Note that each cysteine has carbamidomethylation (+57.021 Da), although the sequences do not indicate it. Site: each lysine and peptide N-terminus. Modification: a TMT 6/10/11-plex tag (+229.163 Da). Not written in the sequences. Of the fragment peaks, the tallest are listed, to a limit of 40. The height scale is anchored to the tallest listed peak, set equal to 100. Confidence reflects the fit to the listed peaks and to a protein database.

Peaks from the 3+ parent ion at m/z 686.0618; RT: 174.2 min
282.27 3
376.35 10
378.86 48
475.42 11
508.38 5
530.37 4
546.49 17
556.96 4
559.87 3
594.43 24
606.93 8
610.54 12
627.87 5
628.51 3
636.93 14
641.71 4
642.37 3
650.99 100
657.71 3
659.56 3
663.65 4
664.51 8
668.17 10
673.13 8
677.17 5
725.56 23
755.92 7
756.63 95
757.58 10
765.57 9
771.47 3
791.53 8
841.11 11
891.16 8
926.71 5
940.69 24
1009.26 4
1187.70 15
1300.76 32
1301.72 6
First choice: N(deam)GQSLGDLDGIPIAVK (prob. 90%); alternatively NGQ(deam)SLGDLDGIPIAVK (prob. 5%)
Elemental formula: C85[13C]8H156N20[15N]2O29 | Calculated mass: 2055.1618 Da | Precursor error: +0.9 ppm | Backbone bonds with an ion: 9 of 15 | Protein: Glutamyl-tRNA(Gln) amidotransferase subunit A, mitochondrial (QRSL1, Q9H0R6) | Species: Homo sapiens | Precursor neutral mass: 2055.164 Da
Fragment annotation (first sequence): {"376.35": "y(1)", "475.42": "y(2)", "546.49": "y(3)", "659.56": "y(4)", "756.63": "y(5)", "378.86": "y(5)^2", "926.71": "y(7)", "530.37": "b(3)", "508.38": "b(8)^2", "1187.70": "b(10)", "594.43": "b(10)^2", "1300.76": "b(11)", "650.99": "b(11)^2", "755.92": "b(13)^2", "791.53": "b(14)^2", "841.11": "b(15)^2", "556.96": "b(9)-18^2", "757.58": "y(5) iso1", "1301.72": "b(11) iso1"}

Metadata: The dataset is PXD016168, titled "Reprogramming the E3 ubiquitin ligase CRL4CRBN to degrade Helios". The sample is from Homo sapiens. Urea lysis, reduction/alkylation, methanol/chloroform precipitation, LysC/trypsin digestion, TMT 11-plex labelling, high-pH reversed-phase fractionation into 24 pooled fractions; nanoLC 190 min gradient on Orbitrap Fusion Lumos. Recorded for this sample: run type: fraction series; strain: Jurkat; material: cells; health: T-cell acute lymphoblastic leukemia cell line; time: 4 hours; tmt channels: vehicle (DMSO) x3, ALV1 1 µM, ALV2 1 µM; fraction: 18. The digestion used trypsin. How were the spectra acquired? On Orbitrap Fusion Lumos, using CID. Fragments were measured at unit resolution, so match them within 0.5 m/z.